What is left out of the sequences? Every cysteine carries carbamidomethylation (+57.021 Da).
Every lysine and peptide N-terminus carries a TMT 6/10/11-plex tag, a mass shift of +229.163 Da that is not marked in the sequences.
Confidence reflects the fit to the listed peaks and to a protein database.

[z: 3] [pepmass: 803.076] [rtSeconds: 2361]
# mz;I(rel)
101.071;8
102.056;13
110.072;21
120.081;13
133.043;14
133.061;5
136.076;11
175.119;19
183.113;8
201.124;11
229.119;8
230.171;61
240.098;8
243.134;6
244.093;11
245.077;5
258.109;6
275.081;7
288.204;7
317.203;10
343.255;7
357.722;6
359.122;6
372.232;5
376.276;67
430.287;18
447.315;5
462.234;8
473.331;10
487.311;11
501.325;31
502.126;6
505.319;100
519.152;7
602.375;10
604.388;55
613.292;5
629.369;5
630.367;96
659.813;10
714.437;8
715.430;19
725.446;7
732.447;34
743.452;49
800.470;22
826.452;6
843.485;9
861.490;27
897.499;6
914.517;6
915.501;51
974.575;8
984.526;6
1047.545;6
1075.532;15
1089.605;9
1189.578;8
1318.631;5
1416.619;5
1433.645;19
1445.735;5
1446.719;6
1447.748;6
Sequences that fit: {"SLAELGDCNEDLEQVEK": "firm"}
Bond coverage: 16 of 16; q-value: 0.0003; Protein: Spondin-1 (SPON1, Q9HCB6); Location: 643-659; Organism: Homo sapiens; Measured neutral mass: 2406.206 Da
Annotation:
Q immonium 101.071
E immonium 102.056
C(cam) immonium 133.043
internal DL-CO 201.124
internal DL 229.119
intact tag 230.171
internal EQ-H2O 240.098
internal EL 243.134
internal NE 244.093
internal ED 245.077
internal EQ 258.109
internal CN 275.081
b1 317.203
y4-H2O++ 357.722
internal NED 359.122
y1 376.276
b2 430.287
a3 473.331
y2-H2O 487.311
b3 501.325
y2 505.319
internal DCNE 519.152
a4 602.375
y3 604.388
b4 630.367
y4-H2O 714.437
b5-H2O 725.446
y4 732.447
b5 743.452
b6 800.470
y5-H2O 843.485
y5 861.490
b7-H2O 897.499
b7 915.501
y6 974.575
b8 1075.532
y7 1089.605
b9 1189.578
b11-NH3 1416.619
b11 1433.645

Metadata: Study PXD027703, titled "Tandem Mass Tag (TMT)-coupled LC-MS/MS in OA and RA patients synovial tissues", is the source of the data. Source species: Homo sapiens. Conditions of this sample: run type: fraction series; material: synovial tissue; mixed groups: rheumatoid arthritis pools and osteoarthritis pools; extract: high pH reversed-phase peptide fraction. Peptides were generated by digestion with trypsin. Precursors were fragmented using HCD; instrument: Q Exactive.